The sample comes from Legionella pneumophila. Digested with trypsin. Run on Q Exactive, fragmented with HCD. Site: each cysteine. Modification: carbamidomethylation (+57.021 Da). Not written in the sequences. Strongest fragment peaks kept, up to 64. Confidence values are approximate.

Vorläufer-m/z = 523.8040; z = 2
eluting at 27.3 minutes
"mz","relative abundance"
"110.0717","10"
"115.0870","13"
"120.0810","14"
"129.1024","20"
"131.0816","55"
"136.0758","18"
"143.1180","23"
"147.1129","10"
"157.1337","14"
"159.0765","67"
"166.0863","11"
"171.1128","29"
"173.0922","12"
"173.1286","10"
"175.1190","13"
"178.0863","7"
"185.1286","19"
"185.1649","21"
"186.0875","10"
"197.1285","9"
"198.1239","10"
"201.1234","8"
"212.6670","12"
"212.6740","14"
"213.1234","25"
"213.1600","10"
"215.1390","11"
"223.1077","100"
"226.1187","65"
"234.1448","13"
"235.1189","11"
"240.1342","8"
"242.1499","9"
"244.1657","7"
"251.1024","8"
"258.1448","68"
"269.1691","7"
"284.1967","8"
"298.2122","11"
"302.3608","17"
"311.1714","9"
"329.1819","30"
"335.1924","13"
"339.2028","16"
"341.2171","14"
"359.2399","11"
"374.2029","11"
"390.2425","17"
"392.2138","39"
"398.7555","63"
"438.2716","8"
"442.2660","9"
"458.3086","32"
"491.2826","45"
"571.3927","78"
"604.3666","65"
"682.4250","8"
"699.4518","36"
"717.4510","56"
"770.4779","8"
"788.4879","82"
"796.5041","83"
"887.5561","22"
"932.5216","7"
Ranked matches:
  SYPQIVIAR (confidence 99%)
Modifications: none; Calculated monoisotopic mass: 1045.5920 Da; Mass error: +1.4 ppm; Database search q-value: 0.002
Annotated peaks: 223.1077 = a2, 796.5041 = y7, 571.3927 = y5, 398.7555 = y7 2+, 699.4518 = y6, 458.3086 = y4, 136.0758 = Y immonium, 390.2425 = y7-NH3 2+, 339.2028 = internal PQI, 341.2171 = internal QIV, 175.1190 = y1, 359.2399 = y3, 251.1024 = b2, 438.2716 = internal PQIV, 284.1967 = internal VIA, 682.4250 = y6-NH3